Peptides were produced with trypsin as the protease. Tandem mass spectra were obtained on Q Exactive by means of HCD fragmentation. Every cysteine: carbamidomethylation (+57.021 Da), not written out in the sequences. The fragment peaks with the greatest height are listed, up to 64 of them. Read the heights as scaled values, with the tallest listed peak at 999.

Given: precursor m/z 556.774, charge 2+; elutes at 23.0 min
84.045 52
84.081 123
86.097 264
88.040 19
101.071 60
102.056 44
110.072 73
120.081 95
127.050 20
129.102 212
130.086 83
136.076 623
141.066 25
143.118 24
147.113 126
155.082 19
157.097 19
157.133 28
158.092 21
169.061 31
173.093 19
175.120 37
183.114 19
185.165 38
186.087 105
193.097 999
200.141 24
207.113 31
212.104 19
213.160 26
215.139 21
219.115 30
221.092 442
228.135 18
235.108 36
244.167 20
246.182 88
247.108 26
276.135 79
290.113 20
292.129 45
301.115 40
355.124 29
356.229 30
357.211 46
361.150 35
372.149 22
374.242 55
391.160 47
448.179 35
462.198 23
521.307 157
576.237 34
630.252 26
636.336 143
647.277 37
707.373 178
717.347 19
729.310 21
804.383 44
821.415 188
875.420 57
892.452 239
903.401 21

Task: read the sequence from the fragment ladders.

The precursor m/z of 556.774 at charge 2+ translates to a neutral mass of 1111.533 Da.

y ions read from the C-terminal end; the starting point is water plus a proton (19.018):
y1 147.113: +128.095 = K
y2 246.182: +99.069 = V
y3 374.242: +128.060 = Q
y4 521.307: +147.065 = F
y5 636.336: +115.029 = D
y6 707.373: +71.037 = A
y7 821.415: +114.042 = N
y8 892.452: +71.037 = A
Going from the last y ion to the whole peptide (MH+): 220.09 = a gap that may be G + Y (this step gives no order)

Stepping through the b ions from the N-terminus, beginning from a proton (1.007):
b2 221.092: +220.085 = a gap that may be G + Y (this step gives no order)
b3 292.129: +71.037 = A

What the steps support is <220.085>ANADFQVK; they leave the rest open.

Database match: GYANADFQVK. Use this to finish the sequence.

Gap 220.085 -> GY (220.085)
Its calculated mass is 1111.530 Da, and the precursor gives 1111.533.

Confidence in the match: 0.99
Ion assignments:
193.097 → a2
136.076 → imm. Y
221.092 → b2
892.452 → y8
129.102 → y1-H2O
821.415 → y7
707.373 → y6
521.307 → y4
636.336 → y5
147.113 → y1
84.081 → imm. K-NH3
186.087 → internal-AN
120.081 → imm. F
246.182 → y2
130.086 → y1-NH3
276.135 → internal-FQ
101.071 → imm. Q
875.420 → y8-NH3
374.242 → y3
84.045 → imm. Q-NH3
391.160 → internal-DFQ
357.211 → y3-NH3
292.129 → b3
804.383 → y7-NH3
301.115 → internal-NAD
235.108 → internal-YA
207.113 → internal-YA-CO
356.229 → y3-H2O
200.141 → internal-QV-CO
462.198 → internal-ADFQ
372.149 → internal-ANAD
158.092 → internal-AN-CO
88.040 → imm. D
228.135 → internal-QV